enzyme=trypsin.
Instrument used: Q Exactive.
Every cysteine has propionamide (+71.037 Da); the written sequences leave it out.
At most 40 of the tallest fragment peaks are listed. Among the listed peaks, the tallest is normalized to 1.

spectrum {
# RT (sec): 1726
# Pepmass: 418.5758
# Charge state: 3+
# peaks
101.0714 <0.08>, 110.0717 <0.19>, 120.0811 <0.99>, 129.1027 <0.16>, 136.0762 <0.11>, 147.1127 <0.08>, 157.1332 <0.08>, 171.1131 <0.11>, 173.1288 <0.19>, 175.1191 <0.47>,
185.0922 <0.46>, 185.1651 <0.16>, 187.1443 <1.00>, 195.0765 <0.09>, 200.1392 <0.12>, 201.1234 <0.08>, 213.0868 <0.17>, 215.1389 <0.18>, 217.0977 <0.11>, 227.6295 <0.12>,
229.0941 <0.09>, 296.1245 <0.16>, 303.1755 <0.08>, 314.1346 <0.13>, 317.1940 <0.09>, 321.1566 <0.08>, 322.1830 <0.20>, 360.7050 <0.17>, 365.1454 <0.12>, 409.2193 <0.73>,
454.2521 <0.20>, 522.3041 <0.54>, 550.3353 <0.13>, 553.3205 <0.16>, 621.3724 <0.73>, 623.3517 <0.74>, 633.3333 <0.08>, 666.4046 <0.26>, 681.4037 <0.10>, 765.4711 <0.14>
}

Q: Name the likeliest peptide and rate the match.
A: FNNLVLVHAAR - 99%

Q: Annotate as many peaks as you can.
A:
- 175.12: y1
- 317.19: y3
- 454.25: y4
- 227.63: y4++
- 553.32: y5
- 666.40: y6
- 765.47: y7
- 110.07: Imm-H
- 120.08: Imm-F
Another precursor seems to contribute: DPTLSFR, charge 2, m/z 418.22; its peaks: b2 213.09, b3 314.13, y3 409.22, y4 522.30, y5 623.35